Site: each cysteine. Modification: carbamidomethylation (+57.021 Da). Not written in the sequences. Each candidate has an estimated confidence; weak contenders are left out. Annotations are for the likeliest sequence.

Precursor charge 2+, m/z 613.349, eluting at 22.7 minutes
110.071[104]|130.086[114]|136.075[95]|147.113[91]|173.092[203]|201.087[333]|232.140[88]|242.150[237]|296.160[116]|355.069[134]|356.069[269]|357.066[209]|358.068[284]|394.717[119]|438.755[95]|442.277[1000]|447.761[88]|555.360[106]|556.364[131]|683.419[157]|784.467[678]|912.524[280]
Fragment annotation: 173.092: a2 | 201.087: b2 | 232.140: y2 | 242.150: internal LQ | 296.160: b3-H2O | 442.277: y4 | 447.761: y8-H2O 2+ | 555.360: y5 | 683.419: y6 | 784.467: y7 | 912.524: y8
Proposed sequence: EALQTQIPLGR (near certain, 99%)
Modified residues: none
Formula: C53H92N16O17
Matched intensity: 67%
Backbone bonds with an ion: 7 of 10
Neutral mass: 1224.683 Da
Residues the ladder does not order: E1-A2, P8-L9, G10-R11

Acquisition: Sample details: material: biological traces on historical clothing; extract: SDS-PAGE single band, trypsin digest. Protein cleavage by trypsin. Instrument: Orbitrap Astral.